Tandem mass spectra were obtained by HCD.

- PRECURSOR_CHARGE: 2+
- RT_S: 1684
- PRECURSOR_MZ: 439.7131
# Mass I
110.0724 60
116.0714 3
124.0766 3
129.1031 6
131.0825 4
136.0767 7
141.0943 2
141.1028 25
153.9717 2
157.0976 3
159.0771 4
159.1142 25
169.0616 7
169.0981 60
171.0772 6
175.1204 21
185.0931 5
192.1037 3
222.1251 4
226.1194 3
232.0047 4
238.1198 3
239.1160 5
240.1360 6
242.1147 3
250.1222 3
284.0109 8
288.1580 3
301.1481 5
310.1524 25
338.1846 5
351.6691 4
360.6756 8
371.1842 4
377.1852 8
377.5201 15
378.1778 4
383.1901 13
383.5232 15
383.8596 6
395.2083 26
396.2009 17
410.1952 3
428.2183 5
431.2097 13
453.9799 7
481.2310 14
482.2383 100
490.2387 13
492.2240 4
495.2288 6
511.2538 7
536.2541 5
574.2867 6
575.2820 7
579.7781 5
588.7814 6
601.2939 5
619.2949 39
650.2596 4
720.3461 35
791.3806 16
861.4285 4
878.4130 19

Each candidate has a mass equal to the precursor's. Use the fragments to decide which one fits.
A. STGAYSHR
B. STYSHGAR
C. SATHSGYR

It's C: SATHSGYR. Compare the matched b and y ions: 3 for A, 3 for B and 11 for C.

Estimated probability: 99%
Marked peaks: 110.0724 -> imm(H) | 131.0825 -> a(2) | 136.0767 -> imm(Y) | 159.0771 -> b(2) | 175.1204 -> y(1) | 239.1160 -> TH internal | 242.1147 -> b(3)-H2O | 301.1481 -> y(5)-H2O++ | 310.1524 -> y(5)++ | 338.1846 -> y(2) | 351.6691 -> y(6)-H2O++ | 360.6756 -> y(6)++ | 378.1778 -> y(3)-NH3 | 395.2083 -> y(3) | 396.2009 -> y(7)++ | 482.2383 -> y(4) | 601.2939 -> y(5)-H2O | 619.2949 -> y(5) | 720.3461 -> y(6) | 791.3806 -> y(7) | 878.4130 -> parent